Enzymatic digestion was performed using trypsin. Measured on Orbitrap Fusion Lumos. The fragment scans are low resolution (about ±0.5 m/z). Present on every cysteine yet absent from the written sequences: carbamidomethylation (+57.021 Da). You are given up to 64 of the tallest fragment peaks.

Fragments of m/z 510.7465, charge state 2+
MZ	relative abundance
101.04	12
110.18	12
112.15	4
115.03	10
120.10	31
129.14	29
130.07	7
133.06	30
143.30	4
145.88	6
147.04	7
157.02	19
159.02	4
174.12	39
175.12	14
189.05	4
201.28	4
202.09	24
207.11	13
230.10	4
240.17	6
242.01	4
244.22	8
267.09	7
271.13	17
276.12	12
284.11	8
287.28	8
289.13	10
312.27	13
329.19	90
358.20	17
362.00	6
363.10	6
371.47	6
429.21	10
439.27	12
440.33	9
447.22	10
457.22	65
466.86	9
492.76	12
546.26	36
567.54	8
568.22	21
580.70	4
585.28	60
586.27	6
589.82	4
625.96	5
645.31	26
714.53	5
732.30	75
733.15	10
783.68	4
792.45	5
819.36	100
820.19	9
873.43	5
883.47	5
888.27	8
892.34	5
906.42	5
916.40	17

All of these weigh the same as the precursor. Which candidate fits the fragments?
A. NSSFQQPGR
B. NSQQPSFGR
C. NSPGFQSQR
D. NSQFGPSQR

(A)

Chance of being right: 99%
Peaks accounted for:
175.12,y1
329.19,y3
457.22,y4
585.28,y5
732.30,y6
819.36,y7
906.42,y8
202.09,b2
289.13,b3
157.02,y1-H2O
568.22,y5-NH3
271.13,b3-H2O
546.26,b5-H2O
174.12,a2
120.10,imm(F)
586.27,y5 isotope
733.15,y6 isotope
820.19,y7 isotope